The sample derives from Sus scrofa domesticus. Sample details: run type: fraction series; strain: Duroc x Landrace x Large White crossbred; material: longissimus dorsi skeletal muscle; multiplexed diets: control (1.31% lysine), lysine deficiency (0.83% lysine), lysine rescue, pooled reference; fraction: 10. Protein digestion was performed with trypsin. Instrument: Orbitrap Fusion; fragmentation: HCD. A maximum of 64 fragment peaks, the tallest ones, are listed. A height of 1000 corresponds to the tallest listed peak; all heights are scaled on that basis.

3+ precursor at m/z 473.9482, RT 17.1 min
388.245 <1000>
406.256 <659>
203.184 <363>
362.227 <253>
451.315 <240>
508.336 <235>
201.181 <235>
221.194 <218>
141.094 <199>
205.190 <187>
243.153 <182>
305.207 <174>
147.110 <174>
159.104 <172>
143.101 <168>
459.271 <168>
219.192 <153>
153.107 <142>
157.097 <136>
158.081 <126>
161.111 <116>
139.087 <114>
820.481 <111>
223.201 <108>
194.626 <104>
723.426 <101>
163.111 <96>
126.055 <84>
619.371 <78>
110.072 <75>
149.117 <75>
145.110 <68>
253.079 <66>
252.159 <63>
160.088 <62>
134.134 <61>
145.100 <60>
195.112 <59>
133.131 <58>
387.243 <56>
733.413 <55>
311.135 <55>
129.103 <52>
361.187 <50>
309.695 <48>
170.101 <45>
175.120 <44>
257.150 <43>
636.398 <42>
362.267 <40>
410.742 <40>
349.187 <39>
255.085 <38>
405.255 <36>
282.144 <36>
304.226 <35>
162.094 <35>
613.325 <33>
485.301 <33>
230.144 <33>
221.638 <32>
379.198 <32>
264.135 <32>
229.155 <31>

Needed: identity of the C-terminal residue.
K = lysine.

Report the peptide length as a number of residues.
8 residues in total.

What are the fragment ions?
{"451.315": "y1 +K[+304.2054]", "508.336": "y2 +G", "636.398": "y3 +Q", "723.426": "y4 +S", "820.481": "y5 +P", "410.742": "y5++", "459.271": "y6++ +P", "406.256": "b1 +[+304.2054]-T", "619.371": "y3-NH3", "485.301": "b2-H2O", "264.135": "int PPS-H2O", "282.144": "int PPS", "379.198": "int PPPS"}

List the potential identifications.
[+304.2054]-TPPPSQGK[+304.2054]
Conf.: near certain